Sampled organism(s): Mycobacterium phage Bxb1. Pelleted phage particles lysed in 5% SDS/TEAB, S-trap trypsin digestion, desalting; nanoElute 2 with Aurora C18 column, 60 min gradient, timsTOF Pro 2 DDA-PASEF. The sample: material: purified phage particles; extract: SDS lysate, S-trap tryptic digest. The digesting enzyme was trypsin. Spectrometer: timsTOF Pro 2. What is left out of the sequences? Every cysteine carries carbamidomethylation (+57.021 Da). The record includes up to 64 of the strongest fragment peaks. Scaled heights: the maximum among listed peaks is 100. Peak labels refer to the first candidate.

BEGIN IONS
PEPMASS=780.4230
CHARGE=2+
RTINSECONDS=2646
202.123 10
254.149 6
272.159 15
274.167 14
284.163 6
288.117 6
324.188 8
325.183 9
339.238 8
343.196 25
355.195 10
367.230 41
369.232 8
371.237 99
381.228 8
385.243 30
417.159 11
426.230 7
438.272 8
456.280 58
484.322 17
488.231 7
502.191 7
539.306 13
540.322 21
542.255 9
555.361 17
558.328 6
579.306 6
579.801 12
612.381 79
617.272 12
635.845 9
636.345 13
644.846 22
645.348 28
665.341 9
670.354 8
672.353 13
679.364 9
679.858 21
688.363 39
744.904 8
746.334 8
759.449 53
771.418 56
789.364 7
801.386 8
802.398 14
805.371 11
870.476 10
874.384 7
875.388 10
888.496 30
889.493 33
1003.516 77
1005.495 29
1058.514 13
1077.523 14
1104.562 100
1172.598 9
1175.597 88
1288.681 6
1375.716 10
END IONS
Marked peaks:
b3-18 254.149
b3 272.159
internal ATD 288.117
b4-18 367.230
y3 371.237
b4 385.243
internal ATDE 417.159
b5-18 438.272
b5 456.280
y4 484.322
y5 555.361
y6 612.381
y12-18^2 635.845
y12-18^2 isotope 636.345
y12^2 644.846
y12^2 isotope 645.348
b7 672.353
y13^2 688.363
y14^2 744.904
y7 759.449
precursor-18^2 771.418
y8-18 870.476
y8 888.496
y8 isotope 889.493
y9 1003.516
b11-18 1058.514
y10 1104.562
y11 1175.597
y12 1288.681
y13 1375.716
Peptide: AISLATDEFGALPVR
Probability: 0.99
Formula: C70H114N18O22
Calculated mass: 1558.8355 Da
Mass error: -2.6 ppm
Protein: Major tail protein (19, Q9B0A2)
Location: 156-170
Protein's organism: Mycobacterium phage
Stretches of unproven order: P13-R15